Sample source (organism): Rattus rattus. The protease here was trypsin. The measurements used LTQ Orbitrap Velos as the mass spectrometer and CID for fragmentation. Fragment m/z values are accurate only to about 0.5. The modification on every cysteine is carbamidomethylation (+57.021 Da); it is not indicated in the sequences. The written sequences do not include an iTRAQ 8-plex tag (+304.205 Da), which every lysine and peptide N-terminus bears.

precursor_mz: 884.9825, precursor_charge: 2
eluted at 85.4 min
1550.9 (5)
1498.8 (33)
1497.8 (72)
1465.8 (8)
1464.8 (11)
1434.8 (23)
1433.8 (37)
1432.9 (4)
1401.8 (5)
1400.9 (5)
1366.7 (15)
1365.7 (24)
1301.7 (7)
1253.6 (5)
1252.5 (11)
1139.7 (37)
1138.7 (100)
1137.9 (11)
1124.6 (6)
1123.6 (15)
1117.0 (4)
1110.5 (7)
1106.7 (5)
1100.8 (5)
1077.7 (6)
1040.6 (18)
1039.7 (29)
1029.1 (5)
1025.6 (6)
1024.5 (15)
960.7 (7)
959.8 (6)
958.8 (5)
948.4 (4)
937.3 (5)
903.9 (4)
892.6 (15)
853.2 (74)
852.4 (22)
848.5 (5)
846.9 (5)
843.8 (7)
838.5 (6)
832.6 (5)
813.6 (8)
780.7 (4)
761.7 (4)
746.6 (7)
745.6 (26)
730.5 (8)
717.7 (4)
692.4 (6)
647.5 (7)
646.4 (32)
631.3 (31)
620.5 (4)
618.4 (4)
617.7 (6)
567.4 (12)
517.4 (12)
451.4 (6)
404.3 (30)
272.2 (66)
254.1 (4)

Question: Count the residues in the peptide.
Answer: A total of 12 residues.

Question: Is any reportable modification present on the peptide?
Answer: Yes, this peptide has oxidation on M9.

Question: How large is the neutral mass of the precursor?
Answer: It comes to 1767.950 Da, via (m/z − 1.00728) × 2.

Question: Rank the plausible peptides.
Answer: VLEVFFVPM[Oxidation]DPR 0.99

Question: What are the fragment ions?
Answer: y2 at 272.2; y5 at 631.3; y6 at 730.5; y8 at 1024.5; y9 at 1123.6; y10 at 1252.5; y11 at 1365.7; b1 at 404.3; b2 at 517.4; b3 at 646.4; b4 at 745.6; b5 at 892.6; b6 at 1039.7; b7 at 1138.7; b10 at 1497.8; y2-H2O at 254.1; a4 at 717.7; b3 isotope at 647.5; b4 isotope at 746.6; y8 isotope at 1025.6; b6 isotope at 1040.6; y9 isotope at 1124.6; b7 isotope at 1139.7; y10 isotope at 1253.6; y11 isotope at 1366.7; b10 isotope at 1498.8

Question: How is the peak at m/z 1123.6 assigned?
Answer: m/z 1123.6 = y9; the last 9 residues (VFFVPMDPR), charge 1+.